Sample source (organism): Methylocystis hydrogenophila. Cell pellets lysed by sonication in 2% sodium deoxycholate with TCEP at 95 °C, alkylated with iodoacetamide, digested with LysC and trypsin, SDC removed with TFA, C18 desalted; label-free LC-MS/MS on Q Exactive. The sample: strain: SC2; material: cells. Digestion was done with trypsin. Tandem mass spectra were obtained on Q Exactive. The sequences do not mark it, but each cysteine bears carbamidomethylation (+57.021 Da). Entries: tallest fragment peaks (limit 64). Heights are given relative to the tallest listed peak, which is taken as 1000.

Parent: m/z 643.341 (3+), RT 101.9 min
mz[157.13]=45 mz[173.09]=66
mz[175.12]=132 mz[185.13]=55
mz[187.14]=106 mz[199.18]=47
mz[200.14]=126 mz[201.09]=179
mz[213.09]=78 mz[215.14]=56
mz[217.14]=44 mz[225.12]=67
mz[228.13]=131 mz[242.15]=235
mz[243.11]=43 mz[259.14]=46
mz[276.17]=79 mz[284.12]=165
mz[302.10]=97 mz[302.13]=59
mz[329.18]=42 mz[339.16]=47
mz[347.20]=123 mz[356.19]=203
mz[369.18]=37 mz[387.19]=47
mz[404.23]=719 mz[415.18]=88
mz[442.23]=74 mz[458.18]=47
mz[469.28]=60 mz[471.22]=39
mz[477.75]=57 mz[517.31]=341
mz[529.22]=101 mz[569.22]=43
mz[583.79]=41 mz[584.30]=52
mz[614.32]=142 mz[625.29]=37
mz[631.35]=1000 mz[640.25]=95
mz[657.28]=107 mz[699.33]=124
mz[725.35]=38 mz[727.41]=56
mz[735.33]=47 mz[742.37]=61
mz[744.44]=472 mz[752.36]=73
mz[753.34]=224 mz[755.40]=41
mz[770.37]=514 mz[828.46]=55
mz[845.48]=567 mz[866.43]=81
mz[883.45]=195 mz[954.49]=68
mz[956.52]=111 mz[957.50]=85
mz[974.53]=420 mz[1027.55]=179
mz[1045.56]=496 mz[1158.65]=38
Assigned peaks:
y1 +R	175.12
y2 +T	276.17
y3 +A	347.20
y4 +G	404.23
y5 +L	517.31
y6 +N	631.35
y7 +L	744.44
y8 +T	845.48
y9 +E	974.53
y10 +A	1045.56
y11 +I	1158.65
b2 +IQ	242.15
b3 +N	356.19
b4 +I	469.28
b5 +D	584.30
b6 +D	699.33
b7 +A	770.37
b8 +I	883.45
b9 +A	954.49
y2-17	259.14
y6-17	614.32
y7-17	727.41
y8-17	828.46
y9-18	956.52
y9-17	957.50
y10-18	1027.55
b2-17	225.12
b3-17	339.16
b7-18	752.36
b7-17	753.34
b8-17	866.43
a7	742.37
internal-AI-28	157.13
internal-AT	173.09
internal-AI	185.13
internal-TL-28	187.14
internal-NI-28	200.14
internal-AE	201.09
internal-TL	215.14
internal-NI	228.13
internal-QN	243.11
internal-AET-18	284.12
internal-DDA	302.10
internal-AET	302.13
internal-TLN	329.18
internal-IDDA	415.18
internal-QNID	471.22
Sequences that fit:
1) IQNIDDAIAETLNLGATR (high)
Mods: none; Calculated mass: 1927.0011 Da; Intensity explained: 89%; Bond coverage: 16 of 17